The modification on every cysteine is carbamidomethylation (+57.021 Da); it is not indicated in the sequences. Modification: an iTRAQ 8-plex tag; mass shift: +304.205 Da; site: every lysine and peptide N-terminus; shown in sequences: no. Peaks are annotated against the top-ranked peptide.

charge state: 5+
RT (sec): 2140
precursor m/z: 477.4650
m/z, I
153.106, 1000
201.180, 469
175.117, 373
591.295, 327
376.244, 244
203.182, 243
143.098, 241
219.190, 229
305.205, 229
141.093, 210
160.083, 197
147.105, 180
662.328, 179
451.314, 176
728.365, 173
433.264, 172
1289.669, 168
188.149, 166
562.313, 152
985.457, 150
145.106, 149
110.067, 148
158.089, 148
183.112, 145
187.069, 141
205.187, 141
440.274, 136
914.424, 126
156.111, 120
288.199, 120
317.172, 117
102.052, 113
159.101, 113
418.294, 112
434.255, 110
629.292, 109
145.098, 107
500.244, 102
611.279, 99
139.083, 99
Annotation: y1 +R (175.12), y2 +I (288.20), y5 +DGM (591.30), y6 +A (662.33), b1 +A (376.24), b2 +G (433.26), b3 +E (562.31), b9 (1289.67), y1-NH3 (158.09), internal VERD (500.24)
Hits:
1. AGEVERDLDKADGMIR [probable]
Modified residues: only the fixed ones
Theoretical neutral mass: 2382.2787 Da
Error: +4.2 ppm
Intensity explained: 26%
Bonds covered: 8 of 15
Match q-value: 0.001
Protein match: Plectin (Plec, Q9QXS1)
Organism: Mus musculus
Stretches of unproven order: V4-D9, D12-M14

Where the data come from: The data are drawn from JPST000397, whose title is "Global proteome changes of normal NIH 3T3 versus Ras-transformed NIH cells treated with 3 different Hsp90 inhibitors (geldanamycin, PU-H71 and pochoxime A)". organism=Mus musculus. Conditions of this sample: material: cultured fibroblast cells; time: 24 h treatment; medium: DMEM with 10% fetal bovine serum; mixed in run: normal NIH-3T3 and Ras-transformed NIH-3T3 cells treated with vehicle (DMSO), geldanamycin, PU-H71 or pochoxime A. Digested with trypsin. What were the spectra measured on? TripleTOF 5600.